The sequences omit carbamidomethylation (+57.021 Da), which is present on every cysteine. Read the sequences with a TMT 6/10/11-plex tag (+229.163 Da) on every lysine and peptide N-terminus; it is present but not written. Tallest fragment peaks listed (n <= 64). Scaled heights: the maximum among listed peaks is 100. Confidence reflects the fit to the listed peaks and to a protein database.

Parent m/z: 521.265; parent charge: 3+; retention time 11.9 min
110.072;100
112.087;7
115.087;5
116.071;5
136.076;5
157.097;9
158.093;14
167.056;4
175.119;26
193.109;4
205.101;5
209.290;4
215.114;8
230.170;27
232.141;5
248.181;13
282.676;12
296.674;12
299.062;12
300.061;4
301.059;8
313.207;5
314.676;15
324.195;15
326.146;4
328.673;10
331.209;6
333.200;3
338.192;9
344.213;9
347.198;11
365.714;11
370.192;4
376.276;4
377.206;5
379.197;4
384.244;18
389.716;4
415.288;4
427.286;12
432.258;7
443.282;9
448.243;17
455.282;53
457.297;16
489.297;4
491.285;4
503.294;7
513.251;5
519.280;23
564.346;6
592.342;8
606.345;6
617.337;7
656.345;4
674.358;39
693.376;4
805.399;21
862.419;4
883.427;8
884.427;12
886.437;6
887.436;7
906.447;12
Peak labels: 110.072 is immonium H, 455.282 is b3-CH4SO, 674.358 is y7, 230.170 is tag ion, 175.119 is y1, 519.280 is b3, 805.399 is y8, 384.244 is b2-CH4SO, 448.243 is b2, 158.093 is y1-NH3, 906.447 is y9, 328.673 is b4 2+, 157.097 is internal-VG, 592.342 is b4-CH4SO, 215.114 is y2-NH3, 503.294 is y5, 112.087 is immonium R-NH3, 617.337 is y6, 432.258 is y4, 331.209 is y3, 513.251 is y10-H2O 2+, 377.206 is b1, 232.141 is y2, 370.192 is b5-H2O 2+, 491.285 is a3, 379.197 is b5 2+, 656.345 is b4
Proposed peptides:
- M[Oxidation]AAHTMGNATVGR: 99%
Formula: C60[13C]4H109N20[15N]O20S2 | Monoisotopic mass: 1560.7704 Da | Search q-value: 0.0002 | Protein match: Lamina-associated polypeptide 2, isoform alpha (TMPO, P42166) | Position in protein: 638-650 | Order not fixed by the main ion series: none

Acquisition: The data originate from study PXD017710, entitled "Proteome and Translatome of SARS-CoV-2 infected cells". Species sampled: Homo sapiens. The sample: run type: fraction series; material: cells; fraction: 6. Protein cleavage by trypsin. Fragment spectra were generated by HCD and measured on Q Exactive HF.